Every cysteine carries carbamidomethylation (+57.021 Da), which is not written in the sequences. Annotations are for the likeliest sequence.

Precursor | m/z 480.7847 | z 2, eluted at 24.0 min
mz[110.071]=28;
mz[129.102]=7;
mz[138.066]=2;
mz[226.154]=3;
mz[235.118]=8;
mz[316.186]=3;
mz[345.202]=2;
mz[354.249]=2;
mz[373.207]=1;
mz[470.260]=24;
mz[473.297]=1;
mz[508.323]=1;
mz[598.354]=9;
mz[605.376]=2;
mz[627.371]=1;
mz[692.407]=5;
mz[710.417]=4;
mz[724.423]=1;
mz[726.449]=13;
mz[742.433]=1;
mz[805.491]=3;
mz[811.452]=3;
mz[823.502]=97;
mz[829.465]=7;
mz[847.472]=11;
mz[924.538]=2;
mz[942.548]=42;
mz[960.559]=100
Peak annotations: 316.19 y3, 373.21 y4, 470.26 y5, 598.35 y6, 726.45 y7, 823.50 y8, 235.12 b2, 742.43 b7, 829.47 b8, 805.49 y8-H2O, 345.20 b3-H2O, 473.30 b4-H2O, 627.37 b6-H2O, 724.42 b7-H2O, 811.45 b8-H2O, 960.56 precursor, 226.15 internal PK, 354.25 internal PKK, 508.32 internal PKKPG, 605.38 internal PKKPGP, 110.07 imm. H
First choice: HPKKPGPSL
Posterior probability: 99%
PTMs: none | Formula: C44H73N13O11 | Error: -0.4 ppm | Share of listed intensity explained: 81% | Bonds covered: 8 of 8 | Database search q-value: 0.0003

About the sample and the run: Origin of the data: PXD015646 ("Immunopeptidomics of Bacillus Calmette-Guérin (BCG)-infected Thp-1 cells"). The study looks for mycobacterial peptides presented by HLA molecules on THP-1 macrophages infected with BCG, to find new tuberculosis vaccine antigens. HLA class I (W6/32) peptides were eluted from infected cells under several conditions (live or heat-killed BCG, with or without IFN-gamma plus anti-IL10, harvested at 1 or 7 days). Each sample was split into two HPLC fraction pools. The spectra come from peptides that were not subjected to protease digestion. Instrument: Orbitrap Fusion Lumos.